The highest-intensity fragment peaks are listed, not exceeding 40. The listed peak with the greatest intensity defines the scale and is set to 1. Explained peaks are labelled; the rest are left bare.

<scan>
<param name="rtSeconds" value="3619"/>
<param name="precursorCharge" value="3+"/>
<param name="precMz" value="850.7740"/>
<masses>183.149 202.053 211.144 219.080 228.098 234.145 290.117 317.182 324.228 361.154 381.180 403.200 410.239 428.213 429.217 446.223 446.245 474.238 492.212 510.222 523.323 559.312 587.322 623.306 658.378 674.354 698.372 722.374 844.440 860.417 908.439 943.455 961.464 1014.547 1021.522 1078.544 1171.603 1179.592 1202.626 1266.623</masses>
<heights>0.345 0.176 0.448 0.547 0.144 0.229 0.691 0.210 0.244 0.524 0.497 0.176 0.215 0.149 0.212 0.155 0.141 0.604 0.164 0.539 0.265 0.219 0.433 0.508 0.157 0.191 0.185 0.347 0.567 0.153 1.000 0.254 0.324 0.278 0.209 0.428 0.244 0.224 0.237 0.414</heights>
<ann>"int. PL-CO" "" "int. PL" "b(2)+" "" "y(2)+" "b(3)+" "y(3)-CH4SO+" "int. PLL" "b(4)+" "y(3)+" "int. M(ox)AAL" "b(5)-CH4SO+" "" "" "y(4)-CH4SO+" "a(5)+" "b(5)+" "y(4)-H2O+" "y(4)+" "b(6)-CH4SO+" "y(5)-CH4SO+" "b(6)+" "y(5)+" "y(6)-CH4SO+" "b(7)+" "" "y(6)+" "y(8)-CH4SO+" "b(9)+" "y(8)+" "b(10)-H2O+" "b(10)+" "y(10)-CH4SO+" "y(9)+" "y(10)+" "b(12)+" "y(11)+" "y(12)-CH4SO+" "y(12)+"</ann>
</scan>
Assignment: AM(ox)AALLSGETPLLSTGLGEVLEM(ox)SK
Posterior probability: 99%
Molecular formula: C109H188N26O39S2
Intensity explained: 93%
Bond coverage: 19 of 24
Taxon: Aliivibrio salmonicida

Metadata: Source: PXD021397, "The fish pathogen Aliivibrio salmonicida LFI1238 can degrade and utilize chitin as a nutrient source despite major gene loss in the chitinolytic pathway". Biological source: Aliivibrio salmonicida LFI1238. Recorded for this sample: strain: LFI1238; medium: minimal medium with 1% beta-chitin as sole carbon source; time: mid-exponential phase. Protease: trypsin. The measurements used Q Exactive as the mass spectrometer and HCD for fragmentation.